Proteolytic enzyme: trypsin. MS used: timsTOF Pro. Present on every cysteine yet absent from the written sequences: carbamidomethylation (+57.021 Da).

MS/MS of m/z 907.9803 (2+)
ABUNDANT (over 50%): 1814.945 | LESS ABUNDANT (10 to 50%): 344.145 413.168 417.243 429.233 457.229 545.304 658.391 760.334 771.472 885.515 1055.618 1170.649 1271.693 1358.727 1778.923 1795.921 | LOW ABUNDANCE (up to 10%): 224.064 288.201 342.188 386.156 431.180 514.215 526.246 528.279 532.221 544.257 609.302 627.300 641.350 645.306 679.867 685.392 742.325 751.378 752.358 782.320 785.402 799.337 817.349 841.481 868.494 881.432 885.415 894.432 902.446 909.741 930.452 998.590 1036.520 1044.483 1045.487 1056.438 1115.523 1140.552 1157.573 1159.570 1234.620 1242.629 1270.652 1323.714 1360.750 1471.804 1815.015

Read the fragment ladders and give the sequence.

Neutral mass 1813.946 Da (precursor m/z 907.9803, 2+).

y series from the C-terminal end, starting value H2O + H+ (19.018):
y2 288.201: +269.183 = possibly L/I + R (order not shown)
y3 417.243: +129.042 = E
y4 545.304: +128.061 = Q
y5 658.391: +113.087 = L/I
y6 771.472: +113.081 = L/I
y7 885.515: +114.043 = N
y8 998.590: +113.075 = L/I
y9 1055.618: +57.028 = G
y10 1170.649: +115.031 = D
y11 1271.693: +101.044 = T
y12 1358.727: +87.034 = S
y13 1471.804: +113.077 = L/I
The gap from the last y ion to the whole peptide (MH+) is 343.15, which corresponds to a gap, not read here

b series, read from the N-terminus, starting from a proton (1.007):
b(n) 344.145: +343.138 = a gap, not read here
b(n) 457.229: +113.084 = L/I
b(n) 544.257: +87.028 = S
b(n) 645.306: +101.049 = T
b(n) 760.334: +115.028 = D
b(n) 817.349: +57.015 = G
b(n) 1044.483: +227.134 = possibly A + R, or L/I + N, or Q + V (order not shown)
b(n) 1157.573: +113.090 = L/I
b(n) 1270.652: +113.079 = L/I

Combined: <343.138>LSTDGLNLLQE<269.183>. These steps give only the mass of each gap. I and L are not distinguished.

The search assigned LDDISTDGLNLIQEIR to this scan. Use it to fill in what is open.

LDD accounts for the 343.138 gap (calc. 343.138).
IR accounts for the 269.183 gap (calc. 269.185).
The peptide's calculated mass is 1813.942 Da.

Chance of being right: 0.99
Annotation:
288.201 y2
344.145 b3
417.243 y3
429.233 a4
431.180 int DDIS
457.229 b4
526.246 b5-H2O
528.279 y4-NH3
544.257 b5
545.304 y4
627.300 b6-H2O
645.306 b6
658.391 y5
679.867 y12++
742.325 b7-H2O
760.334 b7
771.472 y6
785.402 y14-NH3++
799.337 b8-H2O
817.349 b8
868.494 y7-NH3
885.515 y7
998.590 y8
1044.483 b10
1055.618 y9
1140.552 b11-NH3
1157.573 b11
1170.649 y10
1270.652 b12
1271.693 y11
1358.727 y12
1471.804 y13
1814.945 parent